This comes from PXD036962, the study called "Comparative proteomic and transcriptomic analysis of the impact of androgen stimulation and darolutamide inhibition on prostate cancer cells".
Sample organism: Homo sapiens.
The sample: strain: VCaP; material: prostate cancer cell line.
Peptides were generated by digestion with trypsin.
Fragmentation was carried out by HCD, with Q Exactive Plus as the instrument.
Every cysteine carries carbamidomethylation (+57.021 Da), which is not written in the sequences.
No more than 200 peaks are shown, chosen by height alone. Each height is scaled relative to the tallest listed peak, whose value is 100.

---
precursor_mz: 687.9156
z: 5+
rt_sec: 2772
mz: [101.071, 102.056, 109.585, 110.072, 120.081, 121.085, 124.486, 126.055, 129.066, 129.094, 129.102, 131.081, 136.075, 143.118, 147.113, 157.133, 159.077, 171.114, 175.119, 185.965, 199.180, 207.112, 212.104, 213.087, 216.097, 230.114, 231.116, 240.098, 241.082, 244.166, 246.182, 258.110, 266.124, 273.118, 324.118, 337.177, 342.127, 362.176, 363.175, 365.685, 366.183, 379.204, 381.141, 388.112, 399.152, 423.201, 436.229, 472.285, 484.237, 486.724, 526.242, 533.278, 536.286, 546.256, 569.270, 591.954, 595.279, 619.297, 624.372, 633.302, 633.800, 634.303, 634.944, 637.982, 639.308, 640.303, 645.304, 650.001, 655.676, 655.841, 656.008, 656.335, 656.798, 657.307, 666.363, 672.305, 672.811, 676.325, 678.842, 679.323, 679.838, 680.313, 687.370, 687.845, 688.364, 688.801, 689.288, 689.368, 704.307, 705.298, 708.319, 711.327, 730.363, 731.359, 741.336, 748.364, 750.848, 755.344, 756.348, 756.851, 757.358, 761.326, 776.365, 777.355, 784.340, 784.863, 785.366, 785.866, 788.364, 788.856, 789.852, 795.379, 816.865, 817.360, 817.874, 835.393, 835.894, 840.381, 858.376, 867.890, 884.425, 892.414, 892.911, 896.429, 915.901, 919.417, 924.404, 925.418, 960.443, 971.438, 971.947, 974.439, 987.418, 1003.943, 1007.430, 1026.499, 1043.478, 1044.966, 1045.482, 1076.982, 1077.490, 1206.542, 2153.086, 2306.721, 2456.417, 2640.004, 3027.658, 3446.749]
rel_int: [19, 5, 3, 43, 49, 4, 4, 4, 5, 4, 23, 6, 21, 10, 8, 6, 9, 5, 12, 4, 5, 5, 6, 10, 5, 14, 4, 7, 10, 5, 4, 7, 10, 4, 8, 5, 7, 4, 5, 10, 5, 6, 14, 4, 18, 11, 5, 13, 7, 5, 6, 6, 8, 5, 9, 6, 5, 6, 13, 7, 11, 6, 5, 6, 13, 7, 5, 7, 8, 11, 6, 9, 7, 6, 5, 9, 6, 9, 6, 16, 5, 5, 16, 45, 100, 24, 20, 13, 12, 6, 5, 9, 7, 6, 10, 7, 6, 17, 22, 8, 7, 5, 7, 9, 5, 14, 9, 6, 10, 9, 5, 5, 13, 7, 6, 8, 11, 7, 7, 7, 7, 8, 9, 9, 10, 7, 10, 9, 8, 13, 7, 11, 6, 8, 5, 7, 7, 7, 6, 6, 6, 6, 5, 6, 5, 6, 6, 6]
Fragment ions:
175.119	y1
423.201	y3
212.104	y3^2
536.286	y4
337.177	y5^2
730.363	y6
365.685	y6^2
960.443	y8
704.307	y11^2
788.364	y13^2
816.865	y14^2
924.404	y16^2
1076.982	y19^2
258.110	b2
472.285	y4-CH4SO
666.363	y6-CH4SO
784.863	y14-CH4SO^2
858.376	y15-H2O^2
892.414	y16-CH4SO^2
915.901	y16-NH3^2
240.098	b2-H2O
241.082	b2-NH3
342.127	b3-NH3
399.152	b4-NH3
639.308	b7-H2O
776.365	b8-H2O
777.355	b8-NH3
569.270	b11-H2O^2
633.302	b12-H2O^2
633.800	b12-NH3^2
750.848	b14-NH3^2
101.071	a1
230.114	a2
129.066	internal AG
131.081	internal TG-CO
143.118	internal GI-CO
159.077	internal TG
171.114	internal GI
216.097	internal NT
266.124	internal AGH
273.118	internal SAN
362.176	internal LTM[Oxidation]
363.175	internal AGHP
102.056	immonium E
110.072	immonium H
120.081	immonium F
136.075	immonium Y
121.085	immonium F 13C
231.116	a2 13C
634.303	b12-NH3^2 13C
785.366	y14-CH4SO^2 13C
785.866	y14-CH4SO^2 13C2
817.360	y14^2 13C
892.911	y16-CH4SO^2 13C
1077.490	y19^2 13C
Putative IDs:
  QETGIAGHPTYQFSANTGPAHYM[Oxidation]TEGHLTM[Oxidation]R, 90%
Modified residues: oxidation on M23 and oxidation on M30
Chemical formula: C147H219N43O49S2
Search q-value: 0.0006
Protein: Dual specificity tyrosine-phosphorylation-regulated kinase 1A (DYRK1A, Q13627)